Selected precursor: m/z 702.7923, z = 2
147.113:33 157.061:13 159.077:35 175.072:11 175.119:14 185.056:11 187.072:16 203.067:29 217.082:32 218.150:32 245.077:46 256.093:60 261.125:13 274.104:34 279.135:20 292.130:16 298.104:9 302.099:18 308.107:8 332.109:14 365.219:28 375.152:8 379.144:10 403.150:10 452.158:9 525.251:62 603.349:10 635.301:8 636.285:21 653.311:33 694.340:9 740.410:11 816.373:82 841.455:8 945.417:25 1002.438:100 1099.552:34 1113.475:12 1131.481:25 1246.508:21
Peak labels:
* 147.11 = y1
* 159.08 = b2
* 175.07 = int SD-CO
* 185.06 = int SD-H2O
* 187.07 = int EG
* 203.07 = int SD
* 217.08 = int DE-CO
* 218.15 = y2
* 245.08 = int DE
* 256.09 = b3-H2O
* 274.10 = b3
* 292.13 = int YQ
* 302.10 = int DEG
* 308.11 = int C[Carbamidomethyl]F
* 332.11 = int SDE
* 365.22 = y3
* 375.15 = a4
* 379.14 = int C[Carbamidomethyl]FA
* 403.15 = b4
* 452.16 = int YQC[Carbamidomethyl]
* 525.25 = y4
* 636.29 = y5-NH3
* 653.31 = y5
* 816.37 = y6
* 945.42 = y7
* 1002.44 = y8
* 1113.48 = y9-H2O
* 1131.48 = y9
* 1246.51 = y10
Sequence: ASDEGEYQC[Carbamidomethyl]FAK
Posterior probability: 0.99
Monoisotopic mass: 1403.5663 Da
Precursor mass error: +2.6 ppm
Explained intensity: 85%
Bond coverage: 10 of 11
Order taken from the database: A1-S2

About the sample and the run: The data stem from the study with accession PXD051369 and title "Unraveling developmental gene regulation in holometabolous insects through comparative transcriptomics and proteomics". Source organism: Bombyx mori. Conditions of this sample: material: whole animal; time: pupa, day 3 post-pupation; stage: pupa. Cleaved with trypsin. The mass spectrometer used was Orbitrap Exploris 480, with HCD as the fragmentation method.